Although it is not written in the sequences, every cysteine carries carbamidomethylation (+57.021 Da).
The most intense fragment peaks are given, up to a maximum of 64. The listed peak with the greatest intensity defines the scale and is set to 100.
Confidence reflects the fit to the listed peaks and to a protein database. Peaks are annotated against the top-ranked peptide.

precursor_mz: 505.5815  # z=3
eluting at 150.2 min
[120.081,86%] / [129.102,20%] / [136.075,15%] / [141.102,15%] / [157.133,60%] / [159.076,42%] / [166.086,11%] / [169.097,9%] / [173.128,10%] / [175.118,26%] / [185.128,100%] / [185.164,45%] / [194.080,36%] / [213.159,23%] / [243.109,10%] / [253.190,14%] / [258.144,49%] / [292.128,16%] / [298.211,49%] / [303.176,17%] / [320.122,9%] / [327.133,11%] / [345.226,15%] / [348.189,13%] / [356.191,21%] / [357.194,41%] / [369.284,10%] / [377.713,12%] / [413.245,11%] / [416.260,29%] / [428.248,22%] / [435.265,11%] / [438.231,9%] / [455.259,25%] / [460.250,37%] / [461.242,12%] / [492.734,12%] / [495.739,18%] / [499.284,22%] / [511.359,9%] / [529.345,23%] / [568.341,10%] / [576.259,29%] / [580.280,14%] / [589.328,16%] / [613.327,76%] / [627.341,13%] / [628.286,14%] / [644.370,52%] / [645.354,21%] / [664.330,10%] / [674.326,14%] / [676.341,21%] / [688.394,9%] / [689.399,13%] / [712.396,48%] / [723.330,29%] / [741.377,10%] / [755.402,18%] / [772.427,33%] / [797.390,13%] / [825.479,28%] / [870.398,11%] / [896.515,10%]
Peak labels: 120.081: imm F, 129.102: y(1)-H2O, 141.102: b(3)-H2O^2+, 461.242: y(4), 576.259: y(5), 628.286: y(11)-H2O^2+, 723.330: y(6), 870.398: y(7)
Best hit: KLGMSQFFDEQGK
Probability correct: 90%
Lower-ranked matches: n/a
PTMs: none | Elemental formula: C67H103N17O21S | Calculated mass: 1513.7235 Da | Error: -0.6 ppm | Cleavages seen: 4 of 12 | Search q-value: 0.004

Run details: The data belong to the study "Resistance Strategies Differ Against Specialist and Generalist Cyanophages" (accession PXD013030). The digestion used trypsin. Note that the data were acquired on Q Exactive with HCD fragmentation.